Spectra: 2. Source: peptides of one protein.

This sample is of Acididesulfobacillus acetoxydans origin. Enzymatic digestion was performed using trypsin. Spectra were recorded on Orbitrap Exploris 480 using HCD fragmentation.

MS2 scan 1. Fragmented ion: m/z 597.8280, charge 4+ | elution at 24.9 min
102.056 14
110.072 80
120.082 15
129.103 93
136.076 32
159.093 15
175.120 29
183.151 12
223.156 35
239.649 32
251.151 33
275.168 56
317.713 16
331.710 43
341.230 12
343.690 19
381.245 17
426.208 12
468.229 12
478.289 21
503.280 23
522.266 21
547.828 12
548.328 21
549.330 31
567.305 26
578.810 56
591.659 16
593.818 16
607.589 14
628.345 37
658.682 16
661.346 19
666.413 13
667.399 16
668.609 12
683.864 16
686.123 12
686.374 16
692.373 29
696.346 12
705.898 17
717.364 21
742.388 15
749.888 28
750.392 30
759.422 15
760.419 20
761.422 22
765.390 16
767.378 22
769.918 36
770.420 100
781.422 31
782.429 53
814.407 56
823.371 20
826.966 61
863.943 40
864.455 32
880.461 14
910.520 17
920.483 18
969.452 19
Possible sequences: {"RAIHALVEDQVLEVEPGRNSR": "99%"}
Fragment ions: 110.07 (imm H) | 275.17 (b5++) | 814.41 (y14++) | 578.81 (y10++) | 331.71 (b6++) | 863.94 (y15++) | 628.35 (y11++) | 223.16 (int(IH-CO)) | 251.15 (int(IH)) | 239.65 (b4++) | 549.33 (b5) | 750.39 (y13++ isotope) | 175.12 (y1) | 692.37 (y12++) | 749.89 (y13++) | 567.31 (b10++) | 503.28 (b9++) | 478.29 (b4) | 522.27 (y9++) | 343.69 (y6++) | 920.48 (y16++) | 381.25 (b7++) | 683.86 (y12-NH3++) | 686.37 (y6) | 102.06 (imm E) | 341.23 (b3)

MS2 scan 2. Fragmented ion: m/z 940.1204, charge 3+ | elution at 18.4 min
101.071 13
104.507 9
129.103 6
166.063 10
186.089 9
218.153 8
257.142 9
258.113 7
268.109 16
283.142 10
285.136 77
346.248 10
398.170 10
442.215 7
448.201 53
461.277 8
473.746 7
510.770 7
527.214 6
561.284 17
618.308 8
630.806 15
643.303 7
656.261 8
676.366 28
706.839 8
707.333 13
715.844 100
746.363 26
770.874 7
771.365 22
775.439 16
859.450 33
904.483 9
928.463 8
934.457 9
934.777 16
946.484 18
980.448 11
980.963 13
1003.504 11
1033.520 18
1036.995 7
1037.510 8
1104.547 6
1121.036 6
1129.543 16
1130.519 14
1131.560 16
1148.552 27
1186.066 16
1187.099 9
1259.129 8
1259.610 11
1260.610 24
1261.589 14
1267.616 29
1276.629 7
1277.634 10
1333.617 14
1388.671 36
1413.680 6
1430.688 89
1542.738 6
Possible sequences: {"FHYLGQLSGQEQPGQDEEVSQDKAK": "99%"}
Fragment ions: 715.84 (y13++) | 1430.69 (y13) | 285.14 (b2) | 448.20 (b3) | 1388.67 (b12) | 859.45 (b7) | 1267.62 (y23++) | 676.37 (y6) | 1148.55 (y10) | 746.36 (b6) | 1260.61 (b11) | 771.37 (y14-NH3++) | 1033.52 (y9) | 946.48 (b8) | 561.28 (b4) | 1129.54 (y21++) | 1131.56 (b10) | 775.44 (y7) | 1186.07 (y22++) | 630.81 (b11++) | 1333.62 (y12) | 707.33 (y13-NH3++) | 101.07 (imm Q) | 980.45 (y18++) | 1003.50 (b9) | 283.14 (int(QPG)) | 346.25 (y3) | 398.17 (int(PGQD)) | 1277.63 (y11 isotope) | 257.14 (a2) | 934.46 (prec-NH3+++) | 904.48 (y8) | 186.09 (int(GQ)) | 618.31 (b5) | 461.28 (y4) | 928.46 (b8-H2O) | 218.15 (y2) | 706.84 (y13-H2O++) | 770.87 (y14-H2O++) | 1037.00 (y19++) | 473.75 (b8++) | 1276.63 (y11) | 1413.68 (y13-NH3) | 129.10 (y1-H2O) | 527.21 (int(PGQDE)) | 1121.04 (y21-NH3++) | 1542.74 (b14)

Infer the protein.
Uncharacterized protein (DEACI_1926, A0A8S0WFQ9).

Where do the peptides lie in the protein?
RAIHALVEDQVLEVEPGRNSR (47-67), FHYLGQLSGQEQPGQDEEVSQDKAK (71-95).

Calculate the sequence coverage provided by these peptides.
In residues: 46 of 223, or 21%.